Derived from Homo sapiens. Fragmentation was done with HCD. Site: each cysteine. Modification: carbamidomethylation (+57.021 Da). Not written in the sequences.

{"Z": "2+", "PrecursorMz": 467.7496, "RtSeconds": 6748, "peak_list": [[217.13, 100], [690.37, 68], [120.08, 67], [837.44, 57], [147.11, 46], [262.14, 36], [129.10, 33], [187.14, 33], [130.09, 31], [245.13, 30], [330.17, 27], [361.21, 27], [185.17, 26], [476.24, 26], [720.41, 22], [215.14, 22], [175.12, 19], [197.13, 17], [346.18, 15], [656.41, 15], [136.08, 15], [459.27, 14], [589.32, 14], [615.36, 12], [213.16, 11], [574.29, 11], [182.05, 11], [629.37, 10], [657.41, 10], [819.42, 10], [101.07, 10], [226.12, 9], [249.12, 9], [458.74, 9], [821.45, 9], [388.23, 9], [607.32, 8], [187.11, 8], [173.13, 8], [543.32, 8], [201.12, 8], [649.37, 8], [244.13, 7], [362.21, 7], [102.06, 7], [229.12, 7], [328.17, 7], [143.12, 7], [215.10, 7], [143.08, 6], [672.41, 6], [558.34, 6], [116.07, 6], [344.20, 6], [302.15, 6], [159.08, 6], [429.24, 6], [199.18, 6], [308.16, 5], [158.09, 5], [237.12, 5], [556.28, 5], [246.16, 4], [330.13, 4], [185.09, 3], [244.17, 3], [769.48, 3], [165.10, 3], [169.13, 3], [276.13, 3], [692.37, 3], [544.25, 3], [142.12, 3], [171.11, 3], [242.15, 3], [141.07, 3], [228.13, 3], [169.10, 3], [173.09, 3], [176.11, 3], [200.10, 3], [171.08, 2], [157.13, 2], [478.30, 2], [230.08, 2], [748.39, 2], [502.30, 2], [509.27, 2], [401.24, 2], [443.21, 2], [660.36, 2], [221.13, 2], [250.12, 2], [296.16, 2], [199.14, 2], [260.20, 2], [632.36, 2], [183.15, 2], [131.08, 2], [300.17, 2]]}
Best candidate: PFTIDVDK
Estimated probability: 99%
Lower-ranked matches: none found
PTMs: none
Mass error: +4.2 ppm
Source protein: Kinesin-like protein KIF20A (KIF20A, O95235)
Location: 725-732
Species: Homo sapiens
Measured neutral mass: 933.485 Da
Order not shown by the fragments: none
Peaks accounted for: 120.08 (imm F), 129.10 (y1-H2O), 130.09 (y1-NH3), 147.11 (y1), 187.11 (internal DV-CO), 187.14 (internal TI-CO), 197.13 (internal TI-H2O), 201.12 (internal ID-CO), 215.10 (internal DV), 215.14 (internal TI), 217.13 (a2), 221.13 (internal FT-CO), 229.12 (internal ID), 244.13 (y2-H2O), 245.13 (b2), 249.12 (internal FT), 262.14 (y2), 328.17 (b3-H2O), 330.13 (internal DVD), 330.17 (internal TID), 344.20 (internal FTI-H2O), 346.18 (b3), 361.21 (y3), 362.21 (internal FTI), 429.24 (internal TIDV), 443.21 (internal IDVD), 458.74 (prec-H2O(2+)), 476.24 (y4), 574.29 (b5), 589.32 (y5), 690.37 (y6), 837.44 (y7)